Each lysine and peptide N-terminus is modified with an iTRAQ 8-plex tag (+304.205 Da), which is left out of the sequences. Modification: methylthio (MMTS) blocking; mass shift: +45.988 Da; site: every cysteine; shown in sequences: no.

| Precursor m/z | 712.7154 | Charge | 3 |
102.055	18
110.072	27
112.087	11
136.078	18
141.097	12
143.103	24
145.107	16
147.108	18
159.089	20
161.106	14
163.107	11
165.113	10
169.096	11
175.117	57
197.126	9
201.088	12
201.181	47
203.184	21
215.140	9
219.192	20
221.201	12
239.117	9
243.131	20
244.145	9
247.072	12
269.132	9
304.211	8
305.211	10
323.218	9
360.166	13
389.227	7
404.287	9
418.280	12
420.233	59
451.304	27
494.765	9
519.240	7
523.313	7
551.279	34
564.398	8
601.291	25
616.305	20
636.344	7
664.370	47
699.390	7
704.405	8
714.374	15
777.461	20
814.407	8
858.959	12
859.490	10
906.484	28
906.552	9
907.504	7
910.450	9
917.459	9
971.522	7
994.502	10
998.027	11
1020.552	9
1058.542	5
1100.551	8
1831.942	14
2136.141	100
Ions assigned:
y1	175.117
y7	859.490
y8^2	494.765
y14^2	858.959
b1	420.233
b2	551.279
b3	664.370
b4	777.461
b5	906.484
y9-17	1100.551
p	2136.141
Imm-E	102.055
Imm-R-17	112.087
Top hit: DMLLELEEQLAESRR (confidence 99%)
Molecular formula: C83[13C]7H154N25[15N]O31S; Calculated mass: 2135.1199 Da; Intensity explained: 38%; Bond coverage: 8 of 14; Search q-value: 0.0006; Organism: Homo sapiens; Observed mass: 2135.124 Da

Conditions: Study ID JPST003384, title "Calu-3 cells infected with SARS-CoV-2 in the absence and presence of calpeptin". The sample under study is from Homo sapiens. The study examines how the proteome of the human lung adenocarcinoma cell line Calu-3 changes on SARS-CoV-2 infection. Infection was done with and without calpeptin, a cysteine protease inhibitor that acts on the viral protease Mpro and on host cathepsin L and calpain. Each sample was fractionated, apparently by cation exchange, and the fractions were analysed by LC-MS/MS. Sample details: strain: Calu-3; material: cells. Protease for the digest: trypsin. Mass spectrometer: TripleTOF 5600.